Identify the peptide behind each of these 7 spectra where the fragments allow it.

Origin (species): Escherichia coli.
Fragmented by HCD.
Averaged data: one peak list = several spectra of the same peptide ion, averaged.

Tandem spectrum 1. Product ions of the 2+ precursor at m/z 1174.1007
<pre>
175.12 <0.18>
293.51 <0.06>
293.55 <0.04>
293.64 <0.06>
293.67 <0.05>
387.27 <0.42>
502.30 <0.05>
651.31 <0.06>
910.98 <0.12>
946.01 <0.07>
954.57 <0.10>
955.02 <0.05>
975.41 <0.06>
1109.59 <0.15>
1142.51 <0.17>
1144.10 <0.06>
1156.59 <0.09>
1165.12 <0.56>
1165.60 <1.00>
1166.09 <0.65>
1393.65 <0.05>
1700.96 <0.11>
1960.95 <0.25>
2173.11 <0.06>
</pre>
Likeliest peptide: EYFPANYSAHGRPNIKDVLR (probable, 90%)
Formula: C106H159N31O30
Protein's organism: Escherichia coli
Peaks accounted for:
<pre>
175.12 <0.18> = y1+
293.51 <0.06> = n/a
293.55 <0.04> = n/a
293.64 <0.06> = n/a
293.67 <0.05> = n/a
387.27 <0.42> = y3+
502.30 <0.05> = y4+
651.31 <0.06> = n/a
910.98 <0.12> = n/a
946.01 <0.07> = y17-NH3++
954.57 <0.10> = n/a
955.02 <0.05> = n/a
975.41 <0.06> = n/a
1109.59 <0.15> = y19++
1142.51 <0.17> = n/a
1144.10 <0.06> = n/a
1156.59 <0.09> = n/a
1165.12 <0.56> = precursor-H2O++
1165.60 <1.00> = precursor-NH3++
1166.09 <0.65> = precursor-NH3++ 13C
1393.65 <0.05> = b12+
1700.96 <0.11> = n/a
1960.95 <0.25> = b17+
2173.11 <0.06> = b19+
</pre>

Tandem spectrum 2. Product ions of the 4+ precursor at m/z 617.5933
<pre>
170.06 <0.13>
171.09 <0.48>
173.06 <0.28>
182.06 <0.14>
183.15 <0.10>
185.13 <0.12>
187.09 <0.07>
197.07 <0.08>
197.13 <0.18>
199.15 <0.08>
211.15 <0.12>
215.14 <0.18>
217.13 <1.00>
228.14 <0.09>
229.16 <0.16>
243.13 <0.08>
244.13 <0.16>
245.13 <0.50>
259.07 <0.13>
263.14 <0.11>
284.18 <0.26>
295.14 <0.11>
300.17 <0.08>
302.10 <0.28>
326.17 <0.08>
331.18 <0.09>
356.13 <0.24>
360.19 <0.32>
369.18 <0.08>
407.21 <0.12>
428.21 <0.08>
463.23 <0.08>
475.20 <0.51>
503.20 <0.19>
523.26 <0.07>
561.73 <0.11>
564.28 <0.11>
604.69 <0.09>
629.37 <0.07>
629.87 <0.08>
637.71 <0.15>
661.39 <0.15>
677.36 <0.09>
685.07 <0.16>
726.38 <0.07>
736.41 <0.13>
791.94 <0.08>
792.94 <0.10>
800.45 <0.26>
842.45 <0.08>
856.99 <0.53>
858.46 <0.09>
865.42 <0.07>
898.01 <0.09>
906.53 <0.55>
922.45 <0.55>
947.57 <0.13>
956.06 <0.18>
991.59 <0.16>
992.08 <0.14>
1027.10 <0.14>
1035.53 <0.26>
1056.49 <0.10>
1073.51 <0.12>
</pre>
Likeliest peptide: GDEIAAVVLQVDAERERISLGVK (probable, 90%)
Formula: C106H183N31O36
Protein's organism: Escherichia coli
Peaks accounted for:
<pre>
170.06 <0.13> = n/a
171.09 <0.48> = n/a
173.06 <0.28> = b2+
182.06 <0.14> = n/a
183.15 <0.10> = n/a
185.13 <0.12> = n/a
187.09 <0.07> = n/a
197.07 <0.08> = n/a
197.13 <0.18> = n/a
199.15 <0.08> = n/a
211.15 <0.12> = n/a
215.14 <0.18> = n/a
217.13 <1.00> = n/a
228.14 <0.09> = n/a
229.16 <0.16> = y2-NH3+
243.13 <0.08> = n/a
244.13 <0.16> = n/a
245.13 <0.50> = n/a
259.07 <0.13> = n/a
263.14 <0.11> = n/a
284.18 <0.26> = n/a
295.14 <0.11> = n/a
300.17 <0.08> = n/a
302.10 <0.28> = b3+
326.17 <0.08> = n/a
331.18 <0.09> = n/a
356.13 <0.24> = n/a
360.19 <0.32> = n/a
369.18 <0.08> = n/a
407.21 <0.12> = n/a
428.21 <0.08> = n/a
463.23 <0.08> = n/a
475.20 <0.51> = n/a
503.20 <0.19> = n/a
523.26 <0.07> = n/a
561.73 <0.11> = n/a
564.28 <0.11> = n/a
604.69 <0.09> = y16+++
629.37 <0.07> = y11++
629.87 <0.08> = y11++ 13C
637.71 <0.15> = y17+++
661.39 <0.15> = y18+++
677.36 <0.09> = n/a
685.07 <0.16> = y19+++
726.38 <0.07> = n/a
736.41 <0.13> = y13++
791.94 <0.08> = y14-NH3++
792.94 <0.10> = n/a
800.45 <0.26> = y14++
842.45 <0.08> = n/a
856.99 <0.53> = y15++
858.46 <0.09> = n/a
865.42 <0.07> = n/a
898.01 <0.09> = y16-NH3++
906.53 <0.55> = y16++
922.45 <0.55> = n/a
947.57 <0.13> = n/a
956.06 <0.18> = y17++
991.59 <0.16> = y18++
992.08 <0.14> = y18++ 13C
1027.10 <0.14> = y19++
1035.53 <0.26> = n/a
1056.49 <0.10> = n/a
1073.51 <0.12> = n/a
</pre>

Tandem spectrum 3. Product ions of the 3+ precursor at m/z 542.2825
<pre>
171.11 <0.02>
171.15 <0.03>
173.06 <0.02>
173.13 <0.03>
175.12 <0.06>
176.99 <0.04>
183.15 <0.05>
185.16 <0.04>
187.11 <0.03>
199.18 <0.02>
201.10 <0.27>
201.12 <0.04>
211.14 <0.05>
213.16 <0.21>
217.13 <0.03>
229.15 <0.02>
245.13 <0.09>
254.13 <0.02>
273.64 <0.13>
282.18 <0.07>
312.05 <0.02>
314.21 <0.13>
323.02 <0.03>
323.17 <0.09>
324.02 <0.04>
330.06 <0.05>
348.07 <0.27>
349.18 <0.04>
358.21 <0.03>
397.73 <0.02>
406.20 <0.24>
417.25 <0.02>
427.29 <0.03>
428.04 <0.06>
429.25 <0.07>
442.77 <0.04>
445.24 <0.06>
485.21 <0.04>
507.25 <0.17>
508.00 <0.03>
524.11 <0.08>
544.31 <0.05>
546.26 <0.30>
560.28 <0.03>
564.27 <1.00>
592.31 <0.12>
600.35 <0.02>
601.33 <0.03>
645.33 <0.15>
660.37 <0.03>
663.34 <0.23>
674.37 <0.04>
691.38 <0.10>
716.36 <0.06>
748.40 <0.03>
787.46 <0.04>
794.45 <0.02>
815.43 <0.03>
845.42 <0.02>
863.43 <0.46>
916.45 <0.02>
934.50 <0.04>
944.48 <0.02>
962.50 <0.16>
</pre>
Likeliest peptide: FPLAYVGDVVGTGSSR (confident, 99%)
Formula: C73H113N19O23
Protein's organism: Escherichia coli
Peaks accounted for:
<pre>
171.11 <0.02> = n/a
171.15 <0.03> = n/a
173.06 <0.02> = GD internal
173.13 <0.03> = n/a
175.12 <0.06> = y1+
176.99 <0.04> = n/a
183.15 <0.05> = PL-CO internal
185.16 <0.04> = n/a
187.11 <0.03> = n/a
199.18 <0.02> = n/a
201.10 <0.27> = n/a
201.12 <0.04> = n/a
211.14 <0.05> = PL internal
213.16 <0.21> = n/a
217.13 <0.03> = a2+
229.15 <0.02> = n/a
245.13 <0.09> = b2+
254.13 <0.02> = y5++
273.64 <0.13> = y6-H2O++
282.18 <0.07> = PLA internal
312.05 <0.02> = n/a
314.21 <0.13> = n/a
323.02 <0.03> = n/a
323.17 <0.09> = y7-H2O++
324.02 <0.04> = n/a
330.06 <0.05> = n/a
348.07 <0.27> = n/a
349.18 <0.04> = y3+
358.21 <0.03> = b3+
397.73 <0.02> = n/a
406.20 <0.24> = y4+
417.25 <0.02> = n/a
427.29 <0.03> = n/a
428.04 <0.06> = n/a
429.25 <0.07> = b4+
442.77 <0.04> = n/a
445.24 <0.06> = PLAY internal
485.21 <0.04> = n/a
507.25 <0.17> = y5+
508.00 <0.03> = n/a
524.11 <0.08> = n/a
544.31 <0.05> = PLAYV internal
546.26 <0.30> = y6-H2O+
560.28 <0.03> = n/a
564.27 <1.00> = y6+
592.31 <0.12> = b5+
600.35 <0.02> = n/a
601.33 <0.03> = PLAYVG internal
645.33 <0.15> = y7-H2O+
660.37 <0.03> = n/a
663.34 <0.23> = y7+
674.37 <0.04> = n/a
691.38 <0.10> = b6+
716.36 <0.06> = n/a
748.40 <0.03> = b7+
787.46 <0.04> = n/a
794.45 <0.02> = n/a
815.43 <0.03> = n/a
845.42 <0.02> = b8-H2O+
863.43 <0.46> = b8+
916.45 <0.02> = y10-H2O+
934.50 <0.04> = a9+
944.48 <0.02> = b9-H2O+
962.50 <0.16> = b9+
</pre>

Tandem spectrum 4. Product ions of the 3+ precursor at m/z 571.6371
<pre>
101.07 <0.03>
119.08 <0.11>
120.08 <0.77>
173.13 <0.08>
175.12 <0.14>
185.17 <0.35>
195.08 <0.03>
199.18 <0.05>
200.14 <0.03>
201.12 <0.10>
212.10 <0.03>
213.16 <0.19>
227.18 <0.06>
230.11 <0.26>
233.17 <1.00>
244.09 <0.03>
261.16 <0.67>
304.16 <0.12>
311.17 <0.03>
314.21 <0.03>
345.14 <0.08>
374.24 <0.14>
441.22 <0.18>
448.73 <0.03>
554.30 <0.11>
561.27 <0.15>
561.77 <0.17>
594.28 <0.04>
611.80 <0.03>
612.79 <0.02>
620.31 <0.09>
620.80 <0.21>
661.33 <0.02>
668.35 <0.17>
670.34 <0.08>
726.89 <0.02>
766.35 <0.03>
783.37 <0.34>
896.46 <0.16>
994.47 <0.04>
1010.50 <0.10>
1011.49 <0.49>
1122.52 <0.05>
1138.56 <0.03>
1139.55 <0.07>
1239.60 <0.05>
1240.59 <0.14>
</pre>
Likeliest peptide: FLLVTQN[Deamidated]IDNLHER (confident, 99%)
Formula: C76H121N21O24
Protein's organism: Escherichia coli
Peaks accounted for:
<pre>
101.07 <0.03> = immonium Q
119.08 <0.11> = n/a
120.08 <0.77> = immonium F
173.13 <0.08> = VT-CO internal
175.12 <0.14> = y1+
185.17 <0.35> = LV-CO internal
195.08 <0.03> = n/a
199.18 <0.05> = LL-CO internal
200.14 <0.03> = n/a
201.12 <0.10> = VT internal
212.10 <0.03> = TQ-H2O internal
213.16 <0.19> = LV internal
227.18 <0.06> = LL internal
230.11 <0.26> = TQ internal
233.17 <1.00> = a2+
244.09 <0.03> = QN[Deamidated] internal
261.16 <0.67> = b2+
304.16 <0.12> = y2+
311.17 <0.03> = n/a
314.21 <0.03> = LVT internal
345.14 <0.08> = TQN[Deamidated] internal
374.24 <0.14> = b3+
441.22 <0.18> = y3+
448.73 <0.03> = y7++
554.30 <0.11> = y4+
561.27 <0.15> = y9-H2O++
561.77 <0.17> = y9-NH3++
594.28 <0.04> = n/a
611.80 <0.03> = y10-H2O++
612.79 <0.02> = n/a
620.31 <0.09> = n/a
620.80 <0.21> = y10++
661.33 <0.02> = y11-H2O++
668.35 <0.17> = y5+
670.34 <0.08> = y11++
726.89 <0.02> = y12++
766.35 <0.03> = y6-NH3+
783.37 <0.34> = y6+
896.46 <0.16> = y7+
994.47 <0.04> = y8-NH3+
1010.50 <0.10> = n/a
1011.49 <0.49> = y8+
1122.52 <0.05> = y9-NH3+
1138.56 <0.03> = n/a
1139.55 <0.07> = y9+
1239.60 <0.05> = n/a
1240.59 <0.14> = y10+
</pre>

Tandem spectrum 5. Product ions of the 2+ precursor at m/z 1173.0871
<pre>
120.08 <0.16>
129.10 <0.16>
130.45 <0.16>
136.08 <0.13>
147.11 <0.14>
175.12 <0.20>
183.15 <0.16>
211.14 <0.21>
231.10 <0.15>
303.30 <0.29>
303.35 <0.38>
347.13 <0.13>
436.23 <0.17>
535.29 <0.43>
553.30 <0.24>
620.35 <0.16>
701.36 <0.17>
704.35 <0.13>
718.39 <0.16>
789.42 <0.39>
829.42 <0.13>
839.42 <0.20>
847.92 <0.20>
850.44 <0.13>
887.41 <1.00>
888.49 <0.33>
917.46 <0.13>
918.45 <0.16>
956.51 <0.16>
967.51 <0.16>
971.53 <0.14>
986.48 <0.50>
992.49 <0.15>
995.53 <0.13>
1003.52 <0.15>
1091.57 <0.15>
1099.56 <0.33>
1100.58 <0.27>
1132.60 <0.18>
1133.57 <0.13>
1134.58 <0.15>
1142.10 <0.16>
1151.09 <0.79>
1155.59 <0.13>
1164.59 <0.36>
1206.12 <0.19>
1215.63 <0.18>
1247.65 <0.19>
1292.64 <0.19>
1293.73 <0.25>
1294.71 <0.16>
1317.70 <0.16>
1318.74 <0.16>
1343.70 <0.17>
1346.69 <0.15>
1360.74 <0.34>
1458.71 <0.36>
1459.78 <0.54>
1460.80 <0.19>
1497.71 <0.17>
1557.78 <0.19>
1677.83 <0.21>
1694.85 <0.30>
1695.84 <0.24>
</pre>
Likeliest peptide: FFLNTILGM[Oxidation]GGFIDVAGM[Oxidation]ANPK (possible, 60%); or something unlisted (possible, 40%)
Peaks accounted for:
<pre>
120.08 <0.16> = immonium F
129.10 <0.16> = y1-H2O+
130.45 <0.16> = n/a
136.08 <0.13> = n/a
147.11 <0.14> = y1+
175.12 <0.20> = n/a
183.15 <0.16> = n/a
211.14 <0.21> = n/a
231.10 <0.15> = n/a
303.30 <0.29> = n/a
303.35 <0.38> = n/a
347.13 <0.13> = n/a
436.23 <0.17> = n/a
535.29 <0.43> = n/a
553.30 <0.24> = n/a
620.35 <0.16> = n/a
701.36 <0.17> = n/a
704.35 <0.13> = y7+
718.39 <0.16> = b6-H2O+
789.42 <0.39> = n/a
829.42 <0.13> = n/a
839.42 <0.20> = n/a
847.92 <0.20> = n/a
850.44 <0.13> = n/a
887.41 <1.00> = n/a
888.49 <0.33> = n/a
917.46 <0.13> = n/a
918.45 <0.16> = y9+
956.51 <0.16> = n/a
967.51 <0.16> = n/a
971.53 <0.14> = n/a
986.48 <0.50> = n/a
992.49 <0.15> = n/a
995.53 <0.13> = n/a
1003.52 <0.15> = n/a
1091.57 <0.15> = n/a
1099.56 <0.33> = y21++
1100.58 <0.27> = n/a
1132.60 <0.18> = n/a
1133.57 <0.13> = n/a
1134.58 <0.15> = n/a
1142.10 <0.16> = n/a
1151.09 <0.79> = n/a
1155.59 <0.13> = n/a
1164.59 <0.36> = precursor-NH3++
1206.12 <0.19> = n/a
1215.63 <0.18> = n/a
1247.65 <0.19> = n/a
1292.64 <0.19> = y13+
1293.73 <0.25> = n/a
1294.71 <0.16> = n/a
1317.70 <0.16> = n/a
1318.74 <0.16> = n/a
1343.70 <0.17> = n/a
1346.69 <0.15> = n/a
1360.74 <0.34> = n/a
1458.71 <0.36> = n/a
1459.78 <0.54> = n/a
1460.80 <0.19> = n/a
1497.71 <0.17> = n/a
1557.78 <0.19> = n/a
1677.83 <0.21> = n/a
1694.85 <0.30> = n/a
1695.84 <0.24> = n/a
</pre>

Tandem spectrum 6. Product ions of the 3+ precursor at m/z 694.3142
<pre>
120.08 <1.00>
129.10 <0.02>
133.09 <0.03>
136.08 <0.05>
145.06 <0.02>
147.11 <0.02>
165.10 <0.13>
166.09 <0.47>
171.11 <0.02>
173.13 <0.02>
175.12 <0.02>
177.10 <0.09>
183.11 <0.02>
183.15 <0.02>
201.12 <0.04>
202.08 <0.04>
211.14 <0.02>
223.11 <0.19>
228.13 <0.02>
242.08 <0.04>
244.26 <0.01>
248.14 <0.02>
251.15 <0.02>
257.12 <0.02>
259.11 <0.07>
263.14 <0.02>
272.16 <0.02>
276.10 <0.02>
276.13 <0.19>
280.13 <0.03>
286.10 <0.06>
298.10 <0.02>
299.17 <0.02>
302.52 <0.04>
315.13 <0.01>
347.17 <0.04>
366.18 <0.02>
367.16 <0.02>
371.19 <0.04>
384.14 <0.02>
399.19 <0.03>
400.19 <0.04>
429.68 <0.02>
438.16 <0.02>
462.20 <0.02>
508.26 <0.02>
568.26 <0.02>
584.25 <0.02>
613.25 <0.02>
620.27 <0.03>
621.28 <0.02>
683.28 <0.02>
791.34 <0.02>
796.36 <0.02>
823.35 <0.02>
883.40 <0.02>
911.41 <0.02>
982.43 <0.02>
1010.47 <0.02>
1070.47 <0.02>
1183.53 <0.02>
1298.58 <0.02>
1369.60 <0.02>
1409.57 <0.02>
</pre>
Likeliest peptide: FQADTGIDIDMHIDAASGGF (probable, 90%)
Formula: C90H133N23O32S
Peaks accounted for:
<pre>
120.08 <1.00> = immonium F
129.10 <0.02> = n/a
133.09 <0.03> = n/a
136.08 <0.05> = n/a
145.06 <0.02> = SG internal
147.11 <0.02> = n/a
165.10 <0.13> = n/a
166.09 <0.47> = y1+
171.11 <0.02> = GI internal
173.13 <0.02> = n/a
175.12 <0.02> = n/a
177.10 <0.09> = n/a
183.11 <0.02> = n/a
183.15 <0.02> = n/a
201.12 <0.04> = n/a
202.08 <0.04> = SGG internal
211.14 <0.02> = n/a
223.11 <0.19> = y2+
228.13 <0.02> = n/a
242.08 <0.04> = n/a
244.26 <0.01> = n/a
248.14 <0.02> = a2+
251.15 <0.02> = HI internal
257.12 <0.02> = n/a
259.11 <0.07> = b2-NH3+
263.14 <0.02> = n/a
272.16 <0.02> = TGI internal
276.10 <0.02> = n/a
276.13 <0.19> = b2+
280.13 <0.03> = y3+
286.10 <0.06> = n/a
298.10 <0.02> = n/a
299.17 <0.02> = n/a
302.52 <0.04> = n/a
315.13 <0.01> = QAD internal
347.17 <0.04> = b3+
366.18 <0.02> = HID internal
367.16 <0.02> = y4+
371.19 <0.04> = IDAA internal
384.14 <0.02> = DMH internal
399.19 <0.03> = n/a
400.19 <0.04> = n/a
429.68 <0.02> = n/a
438.16 <0.02> = n/a
462.20 <0.02> = b4+
508.26 <0.02> = n/a
568.26 <0.02> = n/a
584.25 <0.02> = n/a
613.25 <0.02> = n/a
620.27 <0.03> = b6+
621.28 <0.02> = b6+ 13C
683.28 <0.02> = n/a
791.34 <0.02> = n/a
796.36 <0.02> = n/a
823.35 <0.02> = n/a
883.40 <0.02> = n/a
911.41 <0.02> = n/a
982.43 <0.02> = n/a
1010.47 <0.02> = n/a
1070.47 <0.02> = n/a
1183.53 <0.02> = n/a
1298.58 <0.02> = n/a
1369.60 <0.02> = n/a
1409.57 <0.02> = n/a
</pre>

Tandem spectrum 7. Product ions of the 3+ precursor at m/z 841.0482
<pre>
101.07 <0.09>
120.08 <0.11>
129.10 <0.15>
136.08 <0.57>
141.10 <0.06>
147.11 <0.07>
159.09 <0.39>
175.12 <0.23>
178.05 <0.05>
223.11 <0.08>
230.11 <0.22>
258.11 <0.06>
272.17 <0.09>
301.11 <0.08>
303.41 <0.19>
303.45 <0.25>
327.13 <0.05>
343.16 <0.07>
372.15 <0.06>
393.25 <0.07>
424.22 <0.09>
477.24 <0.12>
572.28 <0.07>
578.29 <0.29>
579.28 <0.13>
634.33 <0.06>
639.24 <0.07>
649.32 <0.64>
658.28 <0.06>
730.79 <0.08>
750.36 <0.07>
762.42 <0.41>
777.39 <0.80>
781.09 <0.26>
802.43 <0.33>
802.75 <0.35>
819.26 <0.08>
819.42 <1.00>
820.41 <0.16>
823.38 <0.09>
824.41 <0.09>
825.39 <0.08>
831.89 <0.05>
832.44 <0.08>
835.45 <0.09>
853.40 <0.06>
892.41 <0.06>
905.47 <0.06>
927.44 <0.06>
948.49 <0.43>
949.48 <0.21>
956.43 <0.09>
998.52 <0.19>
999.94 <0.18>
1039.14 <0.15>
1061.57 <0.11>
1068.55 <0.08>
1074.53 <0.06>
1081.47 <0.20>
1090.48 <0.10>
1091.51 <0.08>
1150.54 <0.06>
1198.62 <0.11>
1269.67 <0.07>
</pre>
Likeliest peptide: GAYEM[Oxidation]AYSQQEN[Deamidated]ALWLATSQSR (probable, 90%)
Formula: C108H161N29O39S
Protein's organism: Escherichia coli
Peaks accounted for:
<pre>
101.07 <0.09> = a2+
120.08 <0.11> = n/a
129.10 <0.15> = n/a
136.08 <0.57> = immonium Y
141.10 <0.06> = n/a
147.11 <0.07> = n/a
159.09 <0.39> = immonium W
175.12 <0.23> = y1+
178.05 <0.05> = n/a
223.11 <0.08> = n/a
230.11 <0.22> = n/a
258.11 <0.06> = n/a
272.17 <0.09> = n/a
301.11 <0.08> = n/a
303.41 <0.19> = n/a
303.45 <0.25> = n/a
327.13 <0.05> = n/a
343.16 <0.07> = n/a
372.15 <0.06> = n/a
393.25 <0.07> = n/a
424.22 <0.09> = n/a
477.24 <0.12> = y4+
572.28 <0.07> = n/a
578.29 <0.29> = y5+
579.28 <0.13> = y5+ 13C
634.33 <0.06> = n/a
639.24 <0.07> = b6+
649.32 <0.64> = y6+
658.28 <0.06> = n/a
730.79 <0.08> = n/a
750.36 <0.07> = n/a
762.42 <0.41> = y7+
777.39 <0.80> = n/a
781.09 <0.26> = n/a
802.43 <0.33> = n/a
802.75 <0.35> = n/a
819.26 <0.08> = n/a
819.42 <1.00> = n/a
820.41 <0.16> = n/a
823.38 <0.09> = n/a
824.41 <0.09> = n/a
825.39 <0.08> = n/a
831.89 <0.05> = n/a
832.44 <0.08> = n/a
835.45 <0.09> = n/a
853.40 <0.06> = n/a
892.41 <0.06> = n/a
905.47 <0.06> = n/a
927.44 <0.06> = n/a
948.49 <0.43> = y8+
949.48 <0.21> = y8+ 13C
956.43 <0.09> = n/a
998.52 <0.19> = n/a
999.94 <0.18> = n/a
1039.14 <0.15> = n/a
1061.57 <0.11> = y9+
1068.55 <0.08> = n/a
1074.53 <0.06> = n/a
1081.47 <0.20> = b10-CH4SO+
1090.48 <0.10> = n/a
1091.51 <0.08> = n/a
1150.54 <0.06> = n/a
1198.62 <0.11> = n/a
1269.67 <0.07> = n/a
</pre>